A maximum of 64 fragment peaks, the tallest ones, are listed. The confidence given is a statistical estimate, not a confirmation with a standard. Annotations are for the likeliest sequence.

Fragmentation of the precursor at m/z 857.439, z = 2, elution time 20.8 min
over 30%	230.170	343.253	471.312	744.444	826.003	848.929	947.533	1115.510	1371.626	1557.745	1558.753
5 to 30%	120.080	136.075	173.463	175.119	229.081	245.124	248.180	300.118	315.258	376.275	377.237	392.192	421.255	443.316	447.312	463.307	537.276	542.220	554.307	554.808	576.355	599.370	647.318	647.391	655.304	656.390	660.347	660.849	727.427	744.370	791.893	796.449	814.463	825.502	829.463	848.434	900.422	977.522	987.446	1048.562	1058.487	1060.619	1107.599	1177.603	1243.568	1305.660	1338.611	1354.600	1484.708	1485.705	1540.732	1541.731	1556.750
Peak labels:
230.17,tag ion
848.93,prec-NH3++
343.25,b1
471.31,b2
1371.63,y12
1115.51,y10
315.26,a1
175.12,y1
537.28,y4
848.43,prec-H2O++
1177.60,b9
814.46,b6
1243.57,y11
977.52,b7
1048.56,b8
727.43,b5
599.37,b3
1354.60,y12-NH3
136.08,Imm-Y
987.45,y8
1305.66,b10
656.39,b4
392.19,y3-NH3
120.08,Imm-F
245.12,y2-NH3
1058.49,y9
443.32,a2
796.45,b6-H2O
900.42,y7
First choice: (tmt)-LQQGASYAEQFSR (prob. 0.99)
Mods: a TMT 6/10/11-plex tag on the N-terminus; Calculated monoisotopic mass: 1712.8685 Da; Explained intensity: 51%; Cleavages seen: 11 of 12; Protein: Bys1 family protein (CTHT_0027570, G0S763); Position in protein: 48-60; Residues whose order the peaks leave open: F11-S12

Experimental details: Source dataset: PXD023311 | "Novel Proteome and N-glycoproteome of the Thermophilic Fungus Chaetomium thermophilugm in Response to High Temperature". The sample material stems from Thermochaetoides thermophila. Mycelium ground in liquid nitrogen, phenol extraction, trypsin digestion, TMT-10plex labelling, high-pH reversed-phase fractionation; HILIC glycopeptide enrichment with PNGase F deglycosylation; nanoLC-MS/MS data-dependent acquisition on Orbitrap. Sample conditions: strain: CGMCC 3.17990; material: mycelium; medium: CCM medium; time: 3 days growth; temperature: 30, 50 and 55 °C mixed in one TMT set; fraction: 5. Cleaved with trypsin. Mass spectrometer: Q Exactive Plus. Fragmentation method: HCD.